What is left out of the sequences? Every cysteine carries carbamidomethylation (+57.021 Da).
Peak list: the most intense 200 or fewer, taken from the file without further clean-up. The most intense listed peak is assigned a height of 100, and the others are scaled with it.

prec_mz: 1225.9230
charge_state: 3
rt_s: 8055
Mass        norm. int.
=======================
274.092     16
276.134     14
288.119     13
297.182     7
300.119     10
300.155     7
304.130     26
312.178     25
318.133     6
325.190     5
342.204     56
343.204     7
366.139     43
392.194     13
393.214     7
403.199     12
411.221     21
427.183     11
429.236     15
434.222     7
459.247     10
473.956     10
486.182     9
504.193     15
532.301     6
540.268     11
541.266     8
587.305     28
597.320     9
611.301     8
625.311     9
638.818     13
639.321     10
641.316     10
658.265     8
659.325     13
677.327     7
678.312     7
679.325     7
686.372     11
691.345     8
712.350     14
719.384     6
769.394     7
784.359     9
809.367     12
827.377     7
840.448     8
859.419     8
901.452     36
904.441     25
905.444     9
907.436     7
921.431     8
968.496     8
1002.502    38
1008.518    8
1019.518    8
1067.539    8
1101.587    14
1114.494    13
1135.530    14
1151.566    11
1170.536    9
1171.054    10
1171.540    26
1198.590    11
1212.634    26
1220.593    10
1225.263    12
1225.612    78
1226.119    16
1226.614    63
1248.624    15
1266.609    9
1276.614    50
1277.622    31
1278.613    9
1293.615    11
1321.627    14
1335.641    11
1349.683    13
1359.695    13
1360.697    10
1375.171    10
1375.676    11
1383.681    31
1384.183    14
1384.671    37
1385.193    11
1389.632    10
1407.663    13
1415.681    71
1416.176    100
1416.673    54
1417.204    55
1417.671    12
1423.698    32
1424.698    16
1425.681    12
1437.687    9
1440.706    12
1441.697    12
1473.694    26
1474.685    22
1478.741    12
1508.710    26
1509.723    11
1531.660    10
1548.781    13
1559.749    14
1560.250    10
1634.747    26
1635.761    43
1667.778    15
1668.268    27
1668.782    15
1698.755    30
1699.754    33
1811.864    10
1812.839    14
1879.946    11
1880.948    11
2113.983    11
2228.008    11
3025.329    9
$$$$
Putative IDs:
#1 DLLSETADPFFVLNSDVICDFPFQAM(ox)VQFHR selected as M+1 | 55%
#2 DLLSETADPFFVLN(deam)SDVICDFPFQAM(ox)VQFHR | 30%
The 1 Da shift has two readings: isotope or deamidation.
Protein: Mannose-1-phosphate guanylyltransferase catalytic subunit beta (GMPPB, Q9Y5P6); Residues: 95-125; Species: Homo sapiens; Neutral mass: 3674.747 Da (M+1 peak)
Labelled peaks (top candidate): 312.178: y2, 459.247: y3, 587.305: y4, 686.372: y5, 904.441: y7, 1276.614: y10, 638.818: y10²⁺, 1423.698: y11, 712.350: y11²⁺, 1698.755: y13, 1170.536: y19²⁺, 1293.615: y21²⁺, 1415.681: y23²⁺, 1508.710: y25²⁺, 342.204: b3, 429.236: b4, 659.325: b6, 1335.641: b12, 840.448: y7-CH4SO, 1212.634: y10-CH4SO, 1359.695: y11-CH4SO, 1634.747: y13-CH4SO, 1383.681: y23-CH4SO²⁺, 411.221: b4-H2O, 540.268: b5-H2O, 641.316: b6-H2O, 827.377: b8-H2O, 288.119: TAD internal, 392.194: PFF internal, 343.204: b3 13C, 541.266: b5-H2O 13C, 639.321: y10²⁺ 13C, 905.444: y7 13C, 1277.622: y10 13C, 1360.697: y11-CH4SO 13C, 1384.183: y23-CH4SO²⁺ 13C, 1416.176: y23²⁺ 13C, 1416.673: y23²⁺ 13C2, 1424.698: y11 13C, 1635.761: y13-CH4SO 13C, 1699.754: y13 13C

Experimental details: The specimen is from Homo sapiens. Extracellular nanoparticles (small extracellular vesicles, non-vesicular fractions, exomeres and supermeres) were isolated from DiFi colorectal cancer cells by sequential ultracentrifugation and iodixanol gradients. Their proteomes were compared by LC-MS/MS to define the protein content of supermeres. The enzyme used for digestion was trypsin. Recorded with HCD fragmentation (instrument: Q Exactive Plus).